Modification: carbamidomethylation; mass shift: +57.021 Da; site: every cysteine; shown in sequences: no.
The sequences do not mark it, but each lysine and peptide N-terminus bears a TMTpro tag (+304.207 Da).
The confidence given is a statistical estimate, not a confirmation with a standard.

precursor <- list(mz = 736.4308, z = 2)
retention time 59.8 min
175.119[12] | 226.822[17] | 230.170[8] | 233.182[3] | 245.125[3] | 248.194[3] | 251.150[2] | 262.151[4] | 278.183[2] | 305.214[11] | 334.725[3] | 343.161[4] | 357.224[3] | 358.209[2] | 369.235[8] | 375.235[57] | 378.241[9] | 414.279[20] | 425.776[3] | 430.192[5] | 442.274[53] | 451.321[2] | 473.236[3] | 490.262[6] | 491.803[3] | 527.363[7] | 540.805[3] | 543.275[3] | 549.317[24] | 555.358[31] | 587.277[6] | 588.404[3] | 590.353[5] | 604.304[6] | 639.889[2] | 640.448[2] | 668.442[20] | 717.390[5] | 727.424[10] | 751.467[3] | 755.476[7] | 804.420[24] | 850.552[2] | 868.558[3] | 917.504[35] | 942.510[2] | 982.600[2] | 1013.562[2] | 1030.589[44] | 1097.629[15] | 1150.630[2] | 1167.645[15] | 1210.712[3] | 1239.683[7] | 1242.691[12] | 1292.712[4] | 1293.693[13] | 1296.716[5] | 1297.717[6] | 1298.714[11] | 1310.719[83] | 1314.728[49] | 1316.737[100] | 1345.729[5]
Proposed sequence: HIISINDLSR
Conf.: 0.99
Other candidates: n/a
PTMs: only the fixed ones
Monoisotopic mass: 1470.8479 Da
Intensity explained: 53%
Backbone bonds with an ion: 9 of 9
Peak labels: y1 = 175.119 | y2-NH3 = 245.125 | y2 = 262.151 | cleaved tag = 305.214 | int. IND = 343.161 | y3-H2O = 357.224 | y3-NH3 = 358.209 | y3 = 375.235 | a1 = 414.279 | b5-H2O^2+ = 425.776 | int. SIND = 430.192 | b1 = 442.274 | y4-NH3 = 473.236 | y4 = 490.262 | b6^2+ = 491.803 | a2 = 527.363 | b7-NH3^2+ = 540.805 | b7^2+ = 549.317 | b2 = 555.358 | y5-NH3 = 587.277 | y5 = 604.304 | a3 = 640.448 | b3 = 668.442 | y6 = 717.390 | parent-H2O^2+ = 727.424 | b4 = 755.476 | y7 = 804.420 | b5-H2O = 850.552 | b5 = 868.558 | y8 = 917.504 | b6 = 982.600 | y9-NH3 = 1013.562 | y9 = 1030.589 | b7 = 1097.629 | b8 = 1210.712

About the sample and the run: The sample was digested using trypsin. These spectra were measured on Orbitrap Fusion Lumos.